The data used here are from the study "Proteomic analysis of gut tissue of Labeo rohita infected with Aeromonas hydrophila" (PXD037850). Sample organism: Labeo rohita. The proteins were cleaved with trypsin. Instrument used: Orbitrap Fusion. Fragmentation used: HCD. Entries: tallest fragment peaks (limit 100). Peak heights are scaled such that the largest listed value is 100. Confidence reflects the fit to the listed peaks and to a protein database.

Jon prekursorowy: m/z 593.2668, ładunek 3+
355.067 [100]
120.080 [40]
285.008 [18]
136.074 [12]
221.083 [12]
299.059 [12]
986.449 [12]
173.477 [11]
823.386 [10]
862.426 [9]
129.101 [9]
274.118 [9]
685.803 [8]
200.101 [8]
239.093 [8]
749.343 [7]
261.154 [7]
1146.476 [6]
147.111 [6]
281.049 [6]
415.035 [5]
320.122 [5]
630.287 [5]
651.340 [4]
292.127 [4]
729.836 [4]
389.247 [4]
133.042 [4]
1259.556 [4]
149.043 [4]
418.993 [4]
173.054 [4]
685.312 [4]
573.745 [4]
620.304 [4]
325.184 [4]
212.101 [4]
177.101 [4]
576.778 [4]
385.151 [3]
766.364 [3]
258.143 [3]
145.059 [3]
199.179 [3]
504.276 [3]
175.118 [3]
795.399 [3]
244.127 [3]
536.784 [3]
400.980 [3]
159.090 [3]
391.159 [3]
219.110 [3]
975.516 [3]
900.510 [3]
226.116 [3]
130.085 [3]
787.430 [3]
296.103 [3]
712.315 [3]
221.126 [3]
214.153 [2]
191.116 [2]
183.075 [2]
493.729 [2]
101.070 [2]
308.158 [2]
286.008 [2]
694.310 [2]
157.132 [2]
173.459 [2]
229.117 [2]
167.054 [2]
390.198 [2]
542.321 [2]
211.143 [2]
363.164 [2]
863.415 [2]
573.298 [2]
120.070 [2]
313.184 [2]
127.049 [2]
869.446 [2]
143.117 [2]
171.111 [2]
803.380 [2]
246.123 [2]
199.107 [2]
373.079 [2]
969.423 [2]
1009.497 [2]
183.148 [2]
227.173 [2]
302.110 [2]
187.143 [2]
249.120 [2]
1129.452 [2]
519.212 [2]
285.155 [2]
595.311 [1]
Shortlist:
#1 N[+0.9840]GFAQLC[+57.0215]YGDFDKNK - 98%
Molecular formula: C78H112N20O26S
Share of listed intensity explained: 38%
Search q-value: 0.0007
Protein: glutathione transferase (ROHU_018501, A0A498LT46)
Position in protein: 142-156
Observed mass: 1776.779 Da
Residues whose order the peaks leave open: N1-G2
Fragment ions: [(101.070, "imm Q"), (120.080, "imm F"), (129.101, "y1-H2O+"), (130.085, "y1-NH3+"), (133.042, "imm C(cam)"), (136.074, "imm Y"), (145.059, "a2+"), (147.111, "y1+"), (173.054, "b2+"), (244.127, "y2-NH3+"), (261.154, "y2+"), (292.127, "a3+"), (302.110, "b3-H2O+"), (313.184, "int. AQL"), (320.122, "b3+"), (363.164, "a4+"), (389.247, "y3+"), (391.159, "b4+"), (493.729, "y8++"), (504.276, "y4+"), (519.212, "b5+"), (573.745, "y9++"), (630.287, "y10++"), (651.340, "y5+"), (685.312, "y11-H2O++"), (685.803, "y11-NH3++"), (694.310, "y11++"), (729.836, "y12++"), (749.343, "y6-NH3+"), (766.364, "y6+"), (823.386, "y7+"), (969.423, "y8-NH3+"), (986.449, "y8+"), (1129.452, "y9-NH3+"), (1146.476, "y9+"), (1259.556, "y10+")]